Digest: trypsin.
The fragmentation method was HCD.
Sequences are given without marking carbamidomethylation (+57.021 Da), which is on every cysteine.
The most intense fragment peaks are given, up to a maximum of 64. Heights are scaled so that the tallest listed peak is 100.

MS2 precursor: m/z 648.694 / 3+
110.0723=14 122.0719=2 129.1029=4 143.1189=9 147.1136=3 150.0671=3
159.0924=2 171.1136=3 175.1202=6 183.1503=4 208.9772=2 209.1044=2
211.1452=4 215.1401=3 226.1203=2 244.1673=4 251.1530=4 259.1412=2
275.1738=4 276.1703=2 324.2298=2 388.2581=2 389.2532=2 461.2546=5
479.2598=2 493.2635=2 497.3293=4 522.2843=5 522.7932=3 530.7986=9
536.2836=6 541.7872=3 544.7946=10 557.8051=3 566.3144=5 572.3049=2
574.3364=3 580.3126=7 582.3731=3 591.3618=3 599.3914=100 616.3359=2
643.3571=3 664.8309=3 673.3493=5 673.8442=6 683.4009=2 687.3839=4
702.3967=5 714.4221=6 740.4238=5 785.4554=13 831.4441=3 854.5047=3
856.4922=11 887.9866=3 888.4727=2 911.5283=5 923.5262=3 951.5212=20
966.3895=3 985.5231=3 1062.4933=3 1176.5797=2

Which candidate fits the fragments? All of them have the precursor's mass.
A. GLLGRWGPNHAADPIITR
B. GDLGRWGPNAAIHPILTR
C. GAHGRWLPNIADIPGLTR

Chosen: A (GLLGRWGPNHAADPIITR). Matched b and y ion counts: 14 for A, 5 for B and 3 for C.

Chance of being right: 0.99
Labelled peaks:
y5	599.3914
b9	951.5212
imm(H)	110.0723
y7	785.4554
y8	856.4922
b10²⁺	544.7946
a2	143.1189
b11²⁺	580.3126
y1	175.1202
y6	714.4221
b10-NH3²⁺	536.2836
b13²⁺	673.3493
b7	740.4238
int PI-CO	183.1503
int PI	211.1452
b2	171.1136
a9	923.5262
int IT	215.1401
b13-NH3²⁺	664.8309
y2-NH3	259.1412
y2	276.1703
y3	389.2532
int HA	209.1044
b6	683.4009
imm(W)	159.0924
int PII	324.2298